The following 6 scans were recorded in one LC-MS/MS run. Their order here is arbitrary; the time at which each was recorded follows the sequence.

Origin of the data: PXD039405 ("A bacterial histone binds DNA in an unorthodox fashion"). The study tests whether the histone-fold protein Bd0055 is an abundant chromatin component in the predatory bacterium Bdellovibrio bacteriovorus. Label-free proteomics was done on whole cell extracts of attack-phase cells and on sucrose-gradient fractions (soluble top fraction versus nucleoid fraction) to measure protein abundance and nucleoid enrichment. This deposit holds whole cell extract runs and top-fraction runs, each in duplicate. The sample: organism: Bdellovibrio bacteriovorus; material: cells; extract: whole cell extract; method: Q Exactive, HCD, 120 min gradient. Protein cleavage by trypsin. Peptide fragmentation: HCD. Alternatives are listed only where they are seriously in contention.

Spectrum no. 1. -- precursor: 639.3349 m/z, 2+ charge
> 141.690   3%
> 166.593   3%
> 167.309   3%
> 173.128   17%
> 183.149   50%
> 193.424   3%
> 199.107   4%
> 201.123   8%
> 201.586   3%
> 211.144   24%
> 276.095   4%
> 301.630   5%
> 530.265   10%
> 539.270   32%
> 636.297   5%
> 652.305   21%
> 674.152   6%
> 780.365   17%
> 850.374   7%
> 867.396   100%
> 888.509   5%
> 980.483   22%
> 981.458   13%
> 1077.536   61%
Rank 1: VTPLSQSEFNR
Certainty: 90%
Assignments: a2 at 173.13, internal-PL-CO at 183.15, internal-TP at 199.11, b2 at 201.12, internal-PL at 211.14, y9-H2O²⁺ at 530.27, y9²⁺ at 539.27, y5 at 652.31, y6 at 780.37, y7-NH3 at 850.37, y7 at 867.40, y8 at 980.48, y9 at 1077.54
RT (min): 71.6

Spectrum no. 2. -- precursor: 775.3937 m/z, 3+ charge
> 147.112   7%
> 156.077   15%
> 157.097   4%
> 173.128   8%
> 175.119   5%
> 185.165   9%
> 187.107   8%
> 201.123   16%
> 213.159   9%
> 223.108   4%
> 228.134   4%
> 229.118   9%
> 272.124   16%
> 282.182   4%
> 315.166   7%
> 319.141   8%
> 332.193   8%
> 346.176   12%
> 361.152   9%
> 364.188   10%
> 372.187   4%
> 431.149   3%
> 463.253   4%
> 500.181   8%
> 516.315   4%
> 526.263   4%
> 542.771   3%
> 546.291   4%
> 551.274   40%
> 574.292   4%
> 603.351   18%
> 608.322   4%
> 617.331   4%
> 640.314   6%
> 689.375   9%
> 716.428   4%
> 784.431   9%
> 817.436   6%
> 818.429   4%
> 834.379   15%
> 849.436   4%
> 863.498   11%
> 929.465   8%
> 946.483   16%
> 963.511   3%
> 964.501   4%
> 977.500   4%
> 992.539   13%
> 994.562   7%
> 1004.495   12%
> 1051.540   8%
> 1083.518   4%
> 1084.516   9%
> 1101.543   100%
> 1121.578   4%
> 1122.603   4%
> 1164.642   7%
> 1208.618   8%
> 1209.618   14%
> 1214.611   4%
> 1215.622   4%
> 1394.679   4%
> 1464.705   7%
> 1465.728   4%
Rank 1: LSNGFEVISYIPGIGHNLQEH
Certainty: 99%
Assignments: y1 at 156.08, a2 at 173.13, internal-VI-CO at 185.17, b2 at 201.12, internal-VI at 213.16, internal-NL at 228.13, internal-EV at 229.12, b3 at 315.17, internal-NGF at 319.14, internal-ISY-H2O at 346.18, internal-ISY at 364.19, b4 at 372.19, internal-VISY at 463.25, y4 at 526.26, y10-NH3²⁺ at 542.77, y10²⁺ at 551.27, y5 at 640.31, y7 at 834.38, b9-H2O at 929.47, y9 at 1004.50, y10-H2O at 1083.52, y10-NH3 at 1084.52, y10 at 1101.54, y11 at 1214.61, y11 isotope at 1215.62, y13 at 1464.71
RT (min): 126.8

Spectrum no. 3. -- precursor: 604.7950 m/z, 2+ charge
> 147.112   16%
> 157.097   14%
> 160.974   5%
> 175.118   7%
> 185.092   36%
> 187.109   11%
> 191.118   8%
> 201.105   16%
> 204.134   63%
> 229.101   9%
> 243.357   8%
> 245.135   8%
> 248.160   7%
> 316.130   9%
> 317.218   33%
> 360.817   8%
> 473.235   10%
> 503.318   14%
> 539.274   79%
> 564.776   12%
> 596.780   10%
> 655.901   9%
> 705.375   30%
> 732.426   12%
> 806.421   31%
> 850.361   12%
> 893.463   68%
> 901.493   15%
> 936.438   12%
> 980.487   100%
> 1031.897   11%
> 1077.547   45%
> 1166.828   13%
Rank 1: MPSSTSDSVLGK
Certainty: 99%
Assignments: y1 at 147.11, internal-PS-CO at 157.10, internal-PS at 185.09, y2-NH3 at 187.11, a2 at 201.11, y2 at 204.13, b2 at 229.10, b3 at 316.13, y3 at 317.22, y5 at 503.32, y11²⁺ at 539.27, y7 at 705.38, y8 at 806.42, y9 at 893.46, y10 at 980.49, y11 at 1077.55
RT (min): 60.7

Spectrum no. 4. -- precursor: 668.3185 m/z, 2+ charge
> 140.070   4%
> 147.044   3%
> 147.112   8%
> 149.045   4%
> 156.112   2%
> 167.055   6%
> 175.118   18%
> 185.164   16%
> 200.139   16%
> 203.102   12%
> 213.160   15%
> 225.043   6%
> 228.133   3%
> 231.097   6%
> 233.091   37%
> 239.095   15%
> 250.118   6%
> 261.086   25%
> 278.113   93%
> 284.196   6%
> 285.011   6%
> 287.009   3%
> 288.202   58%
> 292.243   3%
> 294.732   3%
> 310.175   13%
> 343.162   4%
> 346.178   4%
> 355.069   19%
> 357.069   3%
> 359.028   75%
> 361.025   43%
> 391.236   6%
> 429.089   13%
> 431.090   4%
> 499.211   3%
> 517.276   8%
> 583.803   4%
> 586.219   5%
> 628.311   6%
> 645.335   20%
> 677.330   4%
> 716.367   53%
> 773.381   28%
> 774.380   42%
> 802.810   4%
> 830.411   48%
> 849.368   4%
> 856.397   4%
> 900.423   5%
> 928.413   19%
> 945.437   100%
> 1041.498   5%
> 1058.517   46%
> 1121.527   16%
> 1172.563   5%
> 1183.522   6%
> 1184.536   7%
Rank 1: YNLN(+0.98)NAQNDLR
Certainty: 98%
Assignments: y1 at 175.12, internal-NL-CO at 200.14, internal-NL at 228.13, a2 at 250.12, b2-NH3 at 261.09, b2 at 278.11, y2 at 288.20, internal-NLN(+0.98) at 343.16, y4 at 517.28, y5 at 645.34, y6 at 716.37, y7 at 830.41, y8-NH3 at 928.41, y8 at 945.44, y9-NH3 at 1041.50, y9 at 1058.52, y10 at 1172.56
RT (min): 70.3

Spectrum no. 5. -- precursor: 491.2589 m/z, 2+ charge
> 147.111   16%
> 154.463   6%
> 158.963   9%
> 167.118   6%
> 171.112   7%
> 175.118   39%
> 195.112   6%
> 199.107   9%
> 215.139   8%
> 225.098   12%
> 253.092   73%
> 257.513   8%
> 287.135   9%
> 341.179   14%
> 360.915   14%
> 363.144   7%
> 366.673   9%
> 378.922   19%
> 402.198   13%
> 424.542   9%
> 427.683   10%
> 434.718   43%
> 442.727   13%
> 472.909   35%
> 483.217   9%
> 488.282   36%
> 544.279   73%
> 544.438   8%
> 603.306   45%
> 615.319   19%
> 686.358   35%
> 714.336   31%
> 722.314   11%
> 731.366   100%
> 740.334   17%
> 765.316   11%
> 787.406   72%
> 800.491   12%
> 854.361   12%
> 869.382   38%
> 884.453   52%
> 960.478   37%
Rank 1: PPTAAPGNTR
Certainty: 99%
Assignments: a2 at 167.12, y1 at 175.12, b2 at 195.11, internal-PTAA at 341.18, y9²⁺ at 442.73, y5 at 544.28, y6 at 615.32, y7 at 686.36, y8 at 787.41, y9 at 884.45
RT (min): 34.4

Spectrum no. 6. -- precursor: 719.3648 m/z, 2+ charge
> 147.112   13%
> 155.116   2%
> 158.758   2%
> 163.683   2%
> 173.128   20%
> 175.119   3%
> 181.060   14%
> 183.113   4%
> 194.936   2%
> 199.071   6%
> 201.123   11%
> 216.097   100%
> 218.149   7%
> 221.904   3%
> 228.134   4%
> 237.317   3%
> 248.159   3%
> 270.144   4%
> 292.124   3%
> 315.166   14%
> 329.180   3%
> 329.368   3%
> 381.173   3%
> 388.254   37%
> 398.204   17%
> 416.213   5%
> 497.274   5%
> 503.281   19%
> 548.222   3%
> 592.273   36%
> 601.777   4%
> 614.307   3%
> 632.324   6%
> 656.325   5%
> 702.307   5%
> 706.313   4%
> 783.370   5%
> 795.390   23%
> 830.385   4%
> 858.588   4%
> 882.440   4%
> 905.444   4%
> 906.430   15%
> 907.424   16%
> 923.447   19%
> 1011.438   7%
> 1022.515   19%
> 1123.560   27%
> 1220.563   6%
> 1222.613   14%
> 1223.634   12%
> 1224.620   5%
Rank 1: SQVTVQYEN(+0.98)GIAK
Certainty: 99%
Assignments: y1 at 147.11, b2-NH3 at 199.07, y2-NH3 at 201.12, b2 at 216.10, y2 at 218.15, internal-QV at 228.13, b3 at 315.17, internal-QVT at 329.18, y4 at 388.25, b4 at 416.21, b5-H2O at 497.27, y5 at 503.28, y6-H2O at 614.31, y6 at 632.32, y7 at 795.39, y8-H2O at 905.44, y8-NH3 at 906.43, y8 at 923.45, y9 at 1022.52, y10 at 1123.56, b11 at 1220.56
RT (min): 73.1